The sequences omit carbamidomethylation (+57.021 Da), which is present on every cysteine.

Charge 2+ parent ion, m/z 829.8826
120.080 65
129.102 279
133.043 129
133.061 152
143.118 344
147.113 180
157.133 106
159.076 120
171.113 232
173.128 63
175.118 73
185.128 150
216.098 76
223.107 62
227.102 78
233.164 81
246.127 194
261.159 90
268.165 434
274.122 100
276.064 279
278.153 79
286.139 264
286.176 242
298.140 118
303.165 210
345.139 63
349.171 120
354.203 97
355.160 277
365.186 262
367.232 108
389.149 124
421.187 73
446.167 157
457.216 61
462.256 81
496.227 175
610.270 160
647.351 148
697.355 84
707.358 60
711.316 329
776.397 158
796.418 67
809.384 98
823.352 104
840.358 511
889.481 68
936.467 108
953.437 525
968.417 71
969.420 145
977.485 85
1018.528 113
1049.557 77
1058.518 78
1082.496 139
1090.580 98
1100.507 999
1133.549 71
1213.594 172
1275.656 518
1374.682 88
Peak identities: 147.113 [y1 +K] | 278.153 [y2 +M] | 365.186 [y3 +S] | 496.227 [y4 +M] | 610.270 [y5 +N] | 711.316 [y6 +T] | 840.358 [y7 +E] | 953.437 [y8 +L] | 1100.507 [y9 +F] | 1213.594 [y10 +I] | 171.113 [b2 +GL] | 286.139 [b3 +D] | 446.167 [b4 +C] | 129.102 [y1-18] | 1082.496 [y9-18] | 143.118 [a2] | 216.098 [int. TN] | 233.164 [int. IF-28] | 246.127 [int. CI-28] | 261.159 [int. IF] | 274.122 [int. CI] | 276.064 [int. DC] | 345.139 [int. ETN] | 389.149 [int. LDC] | 421.187 [int. CIF] | 120.080 [imm(F)] | 133.043 [imm(C(cam))]
Peptide candidates:
1) GLDCIFLETNMSMK [0.99]
Modified residues: only the fixed ones; Theoretical neutral mass: 1657.7514 Da; Error: -0.4 ppm; Share of listed intensity explained: 56%; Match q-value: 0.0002; Neutral mass: 1657.751 Da; Residues whose order the peaks leave open: G1-L2

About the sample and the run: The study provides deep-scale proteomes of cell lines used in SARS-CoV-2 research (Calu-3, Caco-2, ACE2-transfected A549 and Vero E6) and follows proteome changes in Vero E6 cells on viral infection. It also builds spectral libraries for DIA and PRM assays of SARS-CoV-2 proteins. The digestion used trypsin. The peptides were measured on Orbitrap Fusion Lumos.